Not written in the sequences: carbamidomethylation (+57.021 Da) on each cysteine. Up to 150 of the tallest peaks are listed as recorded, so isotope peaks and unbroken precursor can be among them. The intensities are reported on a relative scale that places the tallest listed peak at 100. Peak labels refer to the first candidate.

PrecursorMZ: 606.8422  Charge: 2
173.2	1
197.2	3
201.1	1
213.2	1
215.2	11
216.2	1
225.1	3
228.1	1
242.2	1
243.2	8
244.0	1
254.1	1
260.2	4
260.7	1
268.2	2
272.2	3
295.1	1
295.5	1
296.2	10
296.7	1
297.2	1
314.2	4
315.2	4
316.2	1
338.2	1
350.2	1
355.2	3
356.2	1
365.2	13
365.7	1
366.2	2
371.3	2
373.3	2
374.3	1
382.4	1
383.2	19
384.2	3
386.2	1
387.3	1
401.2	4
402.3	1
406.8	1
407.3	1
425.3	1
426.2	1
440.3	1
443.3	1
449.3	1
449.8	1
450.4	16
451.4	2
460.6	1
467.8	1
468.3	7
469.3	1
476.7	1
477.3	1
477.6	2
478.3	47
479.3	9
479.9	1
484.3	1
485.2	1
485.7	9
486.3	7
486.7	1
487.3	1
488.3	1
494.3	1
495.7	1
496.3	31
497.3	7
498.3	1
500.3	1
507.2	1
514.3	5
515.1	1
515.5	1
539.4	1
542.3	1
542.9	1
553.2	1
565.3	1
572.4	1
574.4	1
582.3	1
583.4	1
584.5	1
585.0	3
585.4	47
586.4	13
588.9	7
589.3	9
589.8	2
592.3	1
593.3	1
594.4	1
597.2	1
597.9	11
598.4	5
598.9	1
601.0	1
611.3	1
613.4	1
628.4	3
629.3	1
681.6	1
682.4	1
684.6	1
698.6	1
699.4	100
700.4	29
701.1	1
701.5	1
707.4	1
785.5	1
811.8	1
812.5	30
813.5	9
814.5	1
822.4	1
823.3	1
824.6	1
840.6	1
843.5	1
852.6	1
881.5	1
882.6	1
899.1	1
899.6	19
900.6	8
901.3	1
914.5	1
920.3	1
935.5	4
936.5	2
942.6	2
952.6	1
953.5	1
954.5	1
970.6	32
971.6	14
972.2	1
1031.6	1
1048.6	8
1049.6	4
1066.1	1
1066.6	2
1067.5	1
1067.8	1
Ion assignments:
y2	260.2
y5	585.4
y6	699.4
y7	812.5
y8	899.6
y8 2+	450.4
y9	970.6
y9 2+	485.7
b2	243.2
b3	314.2
b4	401.2
b5	514.3
b6	628.4
b2-H2O	225.1
b3-H2O	296.2
b4-H2O	383.2
b5-H2O	496.3
b9-H2O	935.5
b10-H2O	1048.6
a2	215.2
prec-H2O 2+	597.9
b4 13C	402.3
b5-H2O 13C	497.3
y5 13C	586.4
b6 13C	629.3
y6 13C	700.4
y7 13C	813.5
y8 13C	900.6
y9 13C	971.6
Match: EIASINPDLIK (confident, 99%)
PTMs: none; Error: -5.2 ppm; Matched intensity: 70%; Cleavages seen: 6 of 10; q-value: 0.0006

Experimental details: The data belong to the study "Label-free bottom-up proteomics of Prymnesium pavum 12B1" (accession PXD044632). Sample organism: Prymnesium parvum. Experimental condition: strain: 12B1; material: lyophilized cell pellet; extract: tryptic peptides (urea/SDS lysate). Cleaved with trypsin. The mass spectrometer used was Orbitrap Fusion, with CID as the fragmentation method. Fragment masses are of low resolution, good to about 0.5 m/z.